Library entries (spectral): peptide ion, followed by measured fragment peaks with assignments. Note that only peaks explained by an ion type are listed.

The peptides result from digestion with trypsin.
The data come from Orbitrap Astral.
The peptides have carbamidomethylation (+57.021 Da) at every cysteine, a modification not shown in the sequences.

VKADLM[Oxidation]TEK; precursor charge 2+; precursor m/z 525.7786
129.102=100 [y1-H2O]
147.113=6 [y1]
211.144=4 [b2-NH3]
228.170=15 [b2]
258.145=1 [y2-H2O]
276.155=3 [y2]
281.197=1 [b3-H2O]
299.208=3 [b3]
300.155=1 [internal-ADL]
377.202=3 [y3]
414.233=1 [b4]
444.244=7 [y8-CH4SO++]
460.239=2 [y4-CH4SO]
467.238=3 [y8-H2O++]
467.731=7 [y8-NH3++]
476.243=29 [y8++]
493.779=7 [precursor-CH4SO++]
494.280=9 [precursor-CH4SO++ isotope]
517.265=2 [precursor-NH3++]
573.324=5 [y5-CH4SO]
637.322=6 [y5]
688.350=4 [y6-CH4SO]
752.348=8 [y6]
759.387=23 [y7-CH4SO]
805.374=2 [y7-H2O]
823.386=42 [y7]
951.481=3 [y8]
Probability: 0.99

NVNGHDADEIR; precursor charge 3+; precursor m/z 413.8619
110.071=24 [imm. H]
175.119=24 [y1]
186.124=100 [a2]
195.087=11 [internal-GH]
214.118=11 [b2]
288.202=43 [y2]
309.131=9 [internal-NGH]
399.234=9 [y3-H2O]
417.246=23 [y3]
428.200=39 [y7++]
456.712=22 [y8++]
505.219=23 [b5-NH3]
513.732=56 [y9++]
532.272=17 [y4]
603.308=28 [y5]
718.336=46 [y6]
Probability: 0.99

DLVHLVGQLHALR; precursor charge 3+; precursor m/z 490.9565
110.071=61 [imm. H]
201.123=100 [a2]
229.118=63 [b2]
359.240=51 [y3]
381.896=93 [y10+++]
447.269=52 [y8++]
496.298=56 [y4]
503.810=54 [y9++]
572.343=52 [y10++]
794.465=67 [y7]
Probability: 0.99